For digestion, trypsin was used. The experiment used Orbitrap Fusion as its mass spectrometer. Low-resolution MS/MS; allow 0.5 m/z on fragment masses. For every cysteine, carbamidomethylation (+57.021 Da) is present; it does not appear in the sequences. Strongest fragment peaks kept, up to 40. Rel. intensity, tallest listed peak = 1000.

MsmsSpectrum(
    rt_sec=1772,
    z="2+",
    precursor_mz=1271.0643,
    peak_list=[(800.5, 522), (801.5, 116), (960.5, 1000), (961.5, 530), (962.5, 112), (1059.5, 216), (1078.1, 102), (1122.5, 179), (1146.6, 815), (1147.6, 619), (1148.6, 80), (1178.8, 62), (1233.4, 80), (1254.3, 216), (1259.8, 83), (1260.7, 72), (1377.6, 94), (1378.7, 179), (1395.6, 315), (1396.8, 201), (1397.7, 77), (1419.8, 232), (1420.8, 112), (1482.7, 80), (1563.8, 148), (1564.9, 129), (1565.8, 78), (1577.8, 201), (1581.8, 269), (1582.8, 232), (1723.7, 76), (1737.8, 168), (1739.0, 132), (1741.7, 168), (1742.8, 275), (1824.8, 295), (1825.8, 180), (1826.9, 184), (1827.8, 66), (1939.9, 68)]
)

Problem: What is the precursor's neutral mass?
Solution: The value is 2540.114 Da, the product of (m/z − 1.00728) and 2.

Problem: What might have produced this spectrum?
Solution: LADSGCISCGTCISVCPTGALGER (very high)

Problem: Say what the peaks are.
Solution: y8 = 800.5; y8 M+1 = 801.5; y9 = 960.5; y9 M+1 = 961.5; y10 = 1059.5; y20^2 = 1078.1; b11 = 1122.5; y11 = 1146.6; y11 M+1 = 1147.6; y12 = 1259.8; y12 M+1 = 1260.7; b13-H2O = 1377.6; b13 = 1395.6; y13 = 1419.8; y13 M+1 = 1420.8; b14 = 1482.7; y15 = 1577.8; b15 = 1581.8; b15 M+1 = 1582.8; b16-H2O = 1723.7; y16 = 1737.8; y16 M+1 = 1739.0; b16 = 1741.7; y17 = 1824.8; y17 M+1 = 1825.8; b18 = 1939.9

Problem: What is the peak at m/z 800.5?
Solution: m/z 800.5 corresponds to y8, i.e. the last 8 residues (PTGALGER), charge 1+.

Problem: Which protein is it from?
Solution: NAD(P)-binding protein (PTZ04_05920, A0ABT5UP82), residues 653 to 676; number of other genes with the same peptide: 2.

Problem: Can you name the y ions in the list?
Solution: y8, y9, y10, y11, y12, y13, y15, y16, y17 and y20.

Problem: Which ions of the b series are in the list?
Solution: b11, b13, b14, b15, b16 and b18.